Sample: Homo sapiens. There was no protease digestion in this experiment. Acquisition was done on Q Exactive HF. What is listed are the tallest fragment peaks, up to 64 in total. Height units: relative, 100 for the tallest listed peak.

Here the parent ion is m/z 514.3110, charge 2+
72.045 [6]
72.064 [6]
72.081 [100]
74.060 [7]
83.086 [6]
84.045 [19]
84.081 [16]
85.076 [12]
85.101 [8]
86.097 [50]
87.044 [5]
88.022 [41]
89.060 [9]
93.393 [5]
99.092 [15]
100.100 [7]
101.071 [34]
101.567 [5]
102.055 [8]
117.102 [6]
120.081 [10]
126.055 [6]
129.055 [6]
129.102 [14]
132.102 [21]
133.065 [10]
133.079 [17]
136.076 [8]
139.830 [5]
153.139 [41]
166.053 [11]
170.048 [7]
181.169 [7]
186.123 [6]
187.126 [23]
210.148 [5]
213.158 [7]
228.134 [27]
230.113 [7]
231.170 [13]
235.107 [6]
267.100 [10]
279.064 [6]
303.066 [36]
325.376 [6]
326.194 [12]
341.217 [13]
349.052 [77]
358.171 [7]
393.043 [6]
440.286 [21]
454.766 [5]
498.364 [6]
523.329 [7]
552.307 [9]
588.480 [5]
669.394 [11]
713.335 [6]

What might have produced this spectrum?
  VQLVTQQVI | secure

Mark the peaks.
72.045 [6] none
72.064 [6] none
72.081 [100] imm(V)
74.060 [7] imm(T)
83.086 [6] none
84.045 [19] imm(Q-NH3)
84.081 [16] none
85.076 [12] none
85.101 [8] none
86.097 [50] imm(L/I)
87.044 [5] none
88.022 [41] none
89.060 [9] none
93.393 [5] none
99.092 [15] none
100.100 [7] none
101.071 [34] imm(Q)
101.567 [5] none
102.055 [8] none
117.102 [6] none
120.081 [10] none
126.055 [6] none
129.055 [6] none
129.102 [14] none
132.102 [21] y1
133.065 [10] none
133.079 [17] none
136.076 [8] none
139.830 [5] none
153.139 [41] none
166.053 [11] none
170.048 [7] none
181.169 [7] none
186.123 [6] none
187.126 [23] none
210.148 [5] none
213.158 [7] y2-H2O
228.134 [27] b2
230.113 [7] none
231.170 [13] y2
235.107 [6] none
267.100 [10] none
279.064 [6] none
303.066 [36] none
325.376 [6] none
326.194 [12] none
341.217 [13] b3
349.052 [77] none
358.171 [7] int TQQ
393.043 [6] none
440.286 [21] b4
454.766 [5] none
498.364 [6] none
523.329 [7] none
552.307 [9] none
588.480 [5] none
669.394 [11] b6
713.335 [6] none

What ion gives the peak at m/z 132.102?
The annotation at m/z 132.102 is y1, which stands for the last residue (I), charge 1+.